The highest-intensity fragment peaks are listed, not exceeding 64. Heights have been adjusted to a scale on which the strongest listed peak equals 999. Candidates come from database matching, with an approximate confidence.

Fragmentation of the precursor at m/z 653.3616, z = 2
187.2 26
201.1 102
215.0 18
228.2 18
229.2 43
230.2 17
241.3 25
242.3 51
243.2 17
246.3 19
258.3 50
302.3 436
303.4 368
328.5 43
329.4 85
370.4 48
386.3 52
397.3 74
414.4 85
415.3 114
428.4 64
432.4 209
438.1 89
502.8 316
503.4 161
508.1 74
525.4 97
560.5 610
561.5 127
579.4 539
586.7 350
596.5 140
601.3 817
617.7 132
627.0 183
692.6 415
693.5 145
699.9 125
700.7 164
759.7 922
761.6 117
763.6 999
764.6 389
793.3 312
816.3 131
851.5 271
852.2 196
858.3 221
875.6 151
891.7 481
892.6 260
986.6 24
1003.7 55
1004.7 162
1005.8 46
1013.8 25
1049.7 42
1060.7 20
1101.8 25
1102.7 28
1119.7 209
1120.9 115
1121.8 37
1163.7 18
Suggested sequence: SVDLQALFEKR 0.99
Monoisotopic mass: 1304.7089 Da; Precursor mass error: -0.2 ppm; Intensity explained: 54%; Cleavages seen: 8 of 10; Precursor neutral mass: 1304.709 Da; Stretches of unproven order: S1-V2, K10-R11
Ion assignments: 187.2 -> b2; 302.3 -> b3; 303.4 -> y2; 397.3 -> b4-H2O; 414.4 -> y3-H2O; 415.3 -> b4; 432.4 -> y3; 502.8 -> y8^2; 525.4 -> b5-H2O; 560.5 -> y9^2; 579.4 -> y4; 596.5 -> b6-H2O; 692.6 -> y5; 693.5 -> y5 13C; 763.6 -> y6; 764.6 -> y6 13C; 891.7 -> y7; 892.6 -> y7 13C; 1003.7 -> b9; 1004.7 -> y8; 1005.8 -> y8 13C; 1101.8 -> y9-H2O; 1102.7 -> y9-NH3; 1119.7 -> y9; 1120.9 -> y9 13C

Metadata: Proteolytic enzyme: trypsin. The spectra were recorded on LTQ Orbitrap Velos. Fragment tolerance: 0.5 m/z.